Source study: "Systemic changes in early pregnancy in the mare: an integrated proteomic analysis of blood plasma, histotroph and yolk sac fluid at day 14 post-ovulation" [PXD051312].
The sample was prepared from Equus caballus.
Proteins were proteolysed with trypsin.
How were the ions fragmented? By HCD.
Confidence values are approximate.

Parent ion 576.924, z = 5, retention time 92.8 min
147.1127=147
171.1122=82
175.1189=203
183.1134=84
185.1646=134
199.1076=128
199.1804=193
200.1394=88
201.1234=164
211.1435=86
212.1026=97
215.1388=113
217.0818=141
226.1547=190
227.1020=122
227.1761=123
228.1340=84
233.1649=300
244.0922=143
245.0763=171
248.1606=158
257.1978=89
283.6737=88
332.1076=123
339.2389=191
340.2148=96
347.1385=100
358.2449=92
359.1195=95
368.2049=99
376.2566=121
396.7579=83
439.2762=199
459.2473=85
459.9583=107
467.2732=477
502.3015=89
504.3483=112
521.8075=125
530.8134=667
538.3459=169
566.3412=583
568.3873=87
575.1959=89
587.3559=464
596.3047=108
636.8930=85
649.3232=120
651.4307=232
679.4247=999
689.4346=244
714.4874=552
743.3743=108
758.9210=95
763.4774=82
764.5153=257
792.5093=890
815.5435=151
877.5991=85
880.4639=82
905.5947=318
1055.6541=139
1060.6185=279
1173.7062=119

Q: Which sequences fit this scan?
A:
1. RPNVVLLLTDDQDEVLGGMTPLKKTK [secure]

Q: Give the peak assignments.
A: 147.1127: y1; 171.1122: int LG; 199.1076: int TP; 199.1804: int LL-CO; 211.1435: int PL; 212.1026: int PN; 215.1388: int LT; 217.0818: int TD; 227.1761: int LL; 228.1340: int LGG; 244.0922: int DQ; 245.0763: int DE; 248.1606: y2; 257.1978: int KK; 283.6737: b5++; 332.1076: int TDD; 339.2389: int PLK; 340.2148: b6++; 347.1385: int GGMT; 358.2449: y3-H2O; 359.1195: int DDQ; 368.2049: b3; 376.2566: y3; 396.7579: b7++; 439.2762: a4; 467.2732: b4; 502.3015: y9++; 504.3483: y4; 521.8075: y10-H2O++; 530.8134: y10++; 538.3459: a5; 566.3412: b5; 587.3559: y11++; 636.8930: y12++; 651.4307: a6; 679.4247: b6; 714.4874: y6; 758.9210: y14++; 764.5153: a7; 792.5093: b7; 815.5435: y7; 877.5991: a8; 880.4639: y16++; 905.5947: b8; 1060.6185: y10; 1173.7062: y11

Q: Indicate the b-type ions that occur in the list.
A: b3, b4, b5, b6, b7 and b8.

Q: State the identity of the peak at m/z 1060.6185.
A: The ion y10 accounts for m/z 1060.6185: the last 10 residues (GGMTPLKKTK), charge 1+.

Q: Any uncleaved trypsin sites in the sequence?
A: n = 2; after K23 and K24.